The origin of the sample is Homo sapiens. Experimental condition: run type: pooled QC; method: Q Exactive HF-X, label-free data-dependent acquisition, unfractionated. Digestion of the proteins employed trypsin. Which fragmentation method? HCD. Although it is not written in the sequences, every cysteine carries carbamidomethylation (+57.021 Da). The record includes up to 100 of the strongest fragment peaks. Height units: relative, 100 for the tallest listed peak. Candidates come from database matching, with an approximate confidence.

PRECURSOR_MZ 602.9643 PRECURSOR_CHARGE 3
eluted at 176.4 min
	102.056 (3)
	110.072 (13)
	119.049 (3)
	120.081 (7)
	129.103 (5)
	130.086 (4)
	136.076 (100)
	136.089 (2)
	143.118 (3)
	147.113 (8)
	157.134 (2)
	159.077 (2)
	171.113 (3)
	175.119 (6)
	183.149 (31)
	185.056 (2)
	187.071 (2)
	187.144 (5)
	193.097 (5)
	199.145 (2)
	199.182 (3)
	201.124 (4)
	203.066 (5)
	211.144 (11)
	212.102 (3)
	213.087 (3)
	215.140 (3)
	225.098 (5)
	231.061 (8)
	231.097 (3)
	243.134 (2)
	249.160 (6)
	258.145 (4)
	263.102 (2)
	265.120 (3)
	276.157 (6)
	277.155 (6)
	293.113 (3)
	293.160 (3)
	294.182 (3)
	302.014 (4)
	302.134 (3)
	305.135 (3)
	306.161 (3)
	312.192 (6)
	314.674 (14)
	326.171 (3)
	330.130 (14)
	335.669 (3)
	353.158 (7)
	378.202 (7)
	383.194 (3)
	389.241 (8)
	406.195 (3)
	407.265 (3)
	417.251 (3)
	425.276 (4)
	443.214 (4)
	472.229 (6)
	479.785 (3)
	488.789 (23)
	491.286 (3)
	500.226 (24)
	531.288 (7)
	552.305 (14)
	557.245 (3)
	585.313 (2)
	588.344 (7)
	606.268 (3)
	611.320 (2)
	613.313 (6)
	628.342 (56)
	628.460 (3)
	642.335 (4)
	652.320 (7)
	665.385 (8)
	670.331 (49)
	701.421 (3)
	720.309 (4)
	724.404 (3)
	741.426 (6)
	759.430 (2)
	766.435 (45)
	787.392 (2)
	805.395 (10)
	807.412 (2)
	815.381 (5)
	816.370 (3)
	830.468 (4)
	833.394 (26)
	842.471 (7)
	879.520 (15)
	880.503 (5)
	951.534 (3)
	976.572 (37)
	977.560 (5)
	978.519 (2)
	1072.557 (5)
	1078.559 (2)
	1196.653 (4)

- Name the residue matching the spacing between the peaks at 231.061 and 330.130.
  The two peaks differ by 99.069; this matches valine (V), residue mass 99.068.

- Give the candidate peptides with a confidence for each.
  #1 DDVLYETETLPNLER | confident

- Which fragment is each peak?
  imm(E) = 102.056; imm(Y) = 136.076; y1 = 175.119; a2 = 203.066; b2 = 231.061; internal TLP-H2O = 294.182; a3 = 302.134; y5-NH3^2+ = 306.161; internal TLP = 312.192; y5^2+ = 314.674; b3 = 330.130; internal LYE = 406.195; b4 = 443.214; y4 = 531.288; y5-NH3 = 611.320; y5 = 628.342; y6-NH3 = 724.404; y6 = 741.426; y7 = 842.471; y9 = 1072.557
Another precursor seems to contribute: HSQFIGYPITLYLEK [z=3] - y1 = 147.113; b2 = 225.098; y2 = 276.157; b3 = 353.158; y3 = 389.241; b4 = 500.226; y4 = 552.305; b5 = 613.313; y5 = 665.385; b6 = 670.331; y6 = 766.435; b7 = 833.394; y7 = 879.520; y8 = 976.572; y10 = 1196.653